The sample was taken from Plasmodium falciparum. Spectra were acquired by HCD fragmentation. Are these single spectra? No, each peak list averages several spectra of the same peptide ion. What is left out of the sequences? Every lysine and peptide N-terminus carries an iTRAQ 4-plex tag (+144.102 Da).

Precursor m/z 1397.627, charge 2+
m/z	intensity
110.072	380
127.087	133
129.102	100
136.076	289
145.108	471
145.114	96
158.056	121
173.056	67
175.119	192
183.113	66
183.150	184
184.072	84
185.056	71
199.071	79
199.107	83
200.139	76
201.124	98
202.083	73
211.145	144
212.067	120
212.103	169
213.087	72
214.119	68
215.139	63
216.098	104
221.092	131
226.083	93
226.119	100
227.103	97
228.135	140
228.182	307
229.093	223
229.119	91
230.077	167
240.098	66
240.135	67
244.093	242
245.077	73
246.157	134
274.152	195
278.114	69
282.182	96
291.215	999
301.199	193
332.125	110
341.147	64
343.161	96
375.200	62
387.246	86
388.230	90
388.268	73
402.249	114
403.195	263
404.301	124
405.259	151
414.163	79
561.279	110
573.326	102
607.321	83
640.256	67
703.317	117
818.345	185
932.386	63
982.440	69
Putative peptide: EEWNDNTNEDWKNPIAAEEW[Oxidation], probability 0.90
Mods: oxidation on W20
Calculated mass: 2793.2398 Da
Share of listed intensity explained: 21%
From protein: Small ribosomal subunit protein uS2 (RPS2, Q8IJD4)
Residues: 244-263
Stretches of unproven order: W3-N4, T7-N13, P14-E19
Explained peaks:
110.072	380	?
127.087	133	?
129.102	100	?
136.076	289	?
145.108	471	tag ion
145.114	96	?
158.056	121	?
173.056	67	?
175.119	192	?
183.113	66	?
183.150	184	?
184.072	84	?
185.056	71	?
199.071	79	?
199.107	83	?
200.139	76	?
201.124	98	?
202.083	73	?
211.145	144	?
212.067	120	?
212.103	169	?
213.087	72	?
214.119	68	?
215.139	63	?
216.098	104	?
221.092	131	y1
226.083	93	?
226.119	100	?
227.103	97	?
228.135	140	?
228.182	307	?
229.093	223	?
229.119	91	?
230.077	167	?
240.098	66	?
240.135	67	?
244.093	242	?
245.077	73	?
246.157	134	a1
274.152	195	b1
278.114	69	?
282.182	96	?
291.215	999	?
301.199	193	?
332.125	110	y2-H2O
341.147	64	?
343.161	96	?
375.200	62	a2
387.246	86	?
388.230	90	?
388.268	73	?
402.249	114	?
403.195	263	b2
404.301	124	?
405.259	151	?
414.163	79	?
561.279	110	a3
573.326	102	?
607.321	83	?
640.256	67	?
703.317	117	b4
818.345	185	b5
932.386	63	b6
982.440	69	b13++